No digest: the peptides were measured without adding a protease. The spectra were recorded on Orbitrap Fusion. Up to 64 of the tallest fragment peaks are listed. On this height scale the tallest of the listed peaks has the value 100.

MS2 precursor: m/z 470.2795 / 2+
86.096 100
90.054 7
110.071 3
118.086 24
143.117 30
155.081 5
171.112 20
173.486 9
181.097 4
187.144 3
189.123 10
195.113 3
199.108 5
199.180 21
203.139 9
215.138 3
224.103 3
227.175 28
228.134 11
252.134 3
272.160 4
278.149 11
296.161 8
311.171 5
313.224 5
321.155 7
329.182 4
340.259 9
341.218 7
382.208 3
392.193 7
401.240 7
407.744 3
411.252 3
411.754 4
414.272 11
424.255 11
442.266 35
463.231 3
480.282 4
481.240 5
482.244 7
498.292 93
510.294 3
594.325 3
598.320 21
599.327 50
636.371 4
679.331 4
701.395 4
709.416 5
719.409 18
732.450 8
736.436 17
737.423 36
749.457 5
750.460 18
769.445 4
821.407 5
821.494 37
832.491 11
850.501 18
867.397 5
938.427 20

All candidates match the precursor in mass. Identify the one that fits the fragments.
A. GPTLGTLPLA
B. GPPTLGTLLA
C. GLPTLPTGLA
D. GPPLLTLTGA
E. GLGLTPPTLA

Chosen: E (GLGLTPPTLA). The b and y ions that match come to 5 for A, 6 for B, 6 for C, 4 for D and 12 for E.

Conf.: 99%
Annotated peaks: 86.096 -> imm. L/I | 498.292 -> y5+ | 737.423 -> b8+ | 442.266 -> b5+ | 143.117 -> a2+ | 171.112 -> b2+ | 719.409 -> b8-H2O+ | 850.501 -> b9+ | 278.149 -> TPP-H2O internal | 414.272 -> a5+ | 424.255 -> b5-H2O+ | 832.491 -> b9-H2O+ | 228.134 -> b3+ | 203.139 -> y2+ | 296.161 -> TPP internal | 90.054 -> y1+ | 341.218 -> b4+ | 401.240 -> y4+ | 313.224 -> a4+ | 199.108 -> TP internal | 181.097 -> TP-H2O internal | 272.160 -> GLT internal | 769.445 -> y8+ | 480.282 -> y5-H2O+ | 636.371 -> b7+ | 187.144 -> LT-CO internal | 195.113 -> PP internal | 215.138 -> LT internal